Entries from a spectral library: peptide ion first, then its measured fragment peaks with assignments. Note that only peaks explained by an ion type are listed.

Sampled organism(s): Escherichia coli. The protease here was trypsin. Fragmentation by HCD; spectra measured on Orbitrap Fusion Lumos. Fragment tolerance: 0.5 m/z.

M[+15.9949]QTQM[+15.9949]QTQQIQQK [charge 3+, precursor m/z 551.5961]
147.1=45% [y1];
257.2=61% [y2-H2O];
275.2=53% [y2];
276.1=84% [b2];
385.2=64% [y3-H2O];
403.3=48% [y3];
441.0=35% [b7++];
501.4=42% [y8++];
505.2=100% [b4 or b8++];
516.3=78% [y4];
644.3=68% [y5];
652.2=52% [b5];
772.4=56% [y6];
873.4=42% [y7]
Est. probability: 99%